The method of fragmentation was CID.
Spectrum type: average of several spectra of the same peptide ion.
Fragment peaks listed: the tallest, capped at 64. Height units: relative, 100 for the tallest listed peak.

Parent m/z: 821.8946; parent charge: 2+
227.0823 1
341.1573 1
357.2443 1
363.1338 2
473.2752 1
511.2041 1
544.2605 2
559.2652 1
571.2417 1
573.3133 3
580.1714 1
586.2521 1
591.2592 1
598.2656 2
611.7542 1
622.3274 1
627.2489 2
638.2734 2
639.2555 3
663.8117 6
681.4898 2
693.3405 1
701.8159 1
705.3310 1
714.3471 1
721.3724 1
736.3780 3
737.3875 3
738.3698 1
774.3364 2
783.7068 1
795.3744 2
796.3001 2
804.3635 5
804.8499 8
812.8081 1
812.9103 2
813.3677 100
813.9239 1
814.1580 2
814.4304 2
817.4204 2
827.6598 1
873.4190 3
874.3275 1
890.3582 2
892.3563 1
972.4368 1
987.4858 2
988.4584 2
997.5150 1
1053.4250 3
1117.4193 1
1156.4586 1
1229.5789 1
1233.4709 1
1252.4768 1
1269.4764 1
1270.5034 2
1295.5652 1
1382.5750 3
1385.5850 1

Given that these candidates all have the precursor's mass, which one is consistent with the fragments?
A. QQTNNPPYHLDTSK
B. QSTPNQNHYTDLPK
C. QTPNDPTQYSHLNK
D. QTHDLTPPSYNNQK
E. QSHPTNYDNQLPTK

Pick B, QSTPNQNHYTDLPK. In terms of matched b and y ions, the counts are 2 for A, 9 for B, 1 for C, 0 for D and 1 for E.

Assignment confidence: very high
Marked peaks:
ion	m/z
parent-NH3++	813.3677
y11++	663.8117
b12-NH3	1382.5750
y7	873.4190
b9-NH3	1053.4250
b6-NH3	639.2555
y6	736.3780
y5	573.3133
y8	987.4858
b8-NH3	890.3582
b6-H2O	638.2734
y12++	714.3471
y10	1229.5789
y3	357.2443
b10++	586.2521
b11-NH3	1269.4764
int PNQNH	591.2592
b5-NH3	511.2041
y12-H2O++	705.3310